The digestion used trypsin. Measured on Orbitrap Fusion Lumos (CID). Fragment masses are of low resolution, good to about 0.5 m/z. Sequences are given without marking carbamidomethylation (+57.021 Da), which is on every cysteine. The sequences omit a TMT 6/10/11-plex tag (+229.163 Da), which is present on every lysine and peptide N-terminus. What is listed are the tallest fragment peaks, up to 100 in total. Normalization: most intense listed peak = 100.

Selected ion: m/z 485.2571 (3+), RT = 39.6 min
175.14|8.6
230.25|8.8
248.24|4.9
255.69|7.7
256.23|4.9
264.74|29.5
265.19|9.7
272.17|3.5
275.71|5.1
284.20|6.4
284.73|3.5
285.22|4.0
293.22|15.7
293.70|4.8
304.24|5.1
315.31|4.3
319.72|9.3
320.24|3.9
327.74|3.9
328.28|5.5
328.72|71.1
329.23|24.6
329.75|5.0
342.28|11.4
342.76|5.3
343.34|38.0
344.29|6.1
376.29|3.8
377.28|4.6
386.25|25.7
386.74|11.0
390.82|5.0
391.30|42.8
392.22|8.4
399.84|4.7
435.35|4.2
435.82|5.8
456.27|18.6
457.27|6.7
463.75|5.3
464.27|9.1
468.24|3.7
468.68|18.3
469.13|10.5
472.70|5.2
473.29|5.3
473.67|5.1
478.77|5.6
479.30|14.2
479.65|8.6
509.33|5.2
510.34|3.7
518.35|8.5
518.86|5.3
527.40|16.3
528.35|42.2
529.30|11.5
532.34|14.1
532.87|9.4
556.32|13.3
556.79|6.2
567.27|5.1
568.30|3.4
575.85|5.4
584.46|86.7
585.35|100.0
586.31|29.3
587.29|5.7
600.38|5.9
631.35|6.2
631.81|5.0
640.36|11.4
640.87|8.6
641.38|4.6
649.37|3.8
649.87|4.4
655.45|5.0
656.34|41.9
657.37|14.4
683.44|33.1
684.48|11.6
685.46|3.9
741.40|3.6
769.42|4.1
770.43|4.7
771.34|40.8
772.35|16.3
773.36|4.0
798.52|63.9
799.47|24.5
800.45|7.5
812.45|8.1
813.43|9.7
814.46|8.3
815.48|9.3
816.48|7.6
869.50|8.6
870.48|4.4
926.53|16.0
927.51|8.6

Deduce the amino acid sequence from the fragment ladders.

The neutral mass of the precursor (m/z 485.2571, 3+) is 1452.749 Da.

From a start of water plus a proton (19.018), the y ions read from the C-terminal end:
y1 175.14: +156.12 = R
y2 304.24: +129.10 = E
y3 391.30: +87.06 = S
y4 528.35: +137.05 = H
y5 585.35: +57.00 = G
y6 656.34: +70.99 = A
y7 771.34: +115.00 = D
Spacing between the final y ion and MH+: 682.42 = a gap, left open

In the b series, reading runs from the N-terminus and begins at a proton (1.007):
b1 343.34: +342.33 = L/I with the terminal +229.16
b3 527.40: +184.06 = a gap that could be A + L/I, or P + S
b4 584.46: +57.06 = G
b5 683.44: +98.98 = V
b6 798.52: +115.08 = D
b7 869.50: +70.98 = A
b8 926.53: +57.03 = G

These singly charged ions give only part of the sequence: L{184.06}GVDAGHSER. I and L are not distinguished.

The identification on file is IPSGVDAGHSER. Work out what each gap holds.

The gap of 184.06 is PS, calculated 184.085.
Its calculated mass is 1452.752 Da, and the precursor gives 1452.749.

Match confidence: high, 99%
Identified fragments:
* 175.14 = y1
* 304.24 = y2
* 315.31 = a1
* 328.72 = y6^2+
* 343.34 = b1
* 386.25 = y7^2+
* 391.30 = y3
* 392.22 = y3 iso1
* 399.84 = b6^2+
* 479.30 = parent-H2O^3+
* 527.40 = b3
* 528.35 = y4
* 529.30 = y4 iso1
* 532.34 = b9^2+
* 556.32 = y11^2+
* 575.85 = b10^2+
* 584.46 = b4
* 585.35 = y5
* 586.31 = y5 iso1
* 640.36 = b11^2+
* 656.34 = y6
* 657.37 = y6 iso1
* 683.44 = b5
* 684.48 = b5 iso1
* 771.34 = y7
* 772.35 = y7 iso1
* 798.52 = b6
* 799.47 = b6 iso1
* 869.50 = b7
* 926.53 = b8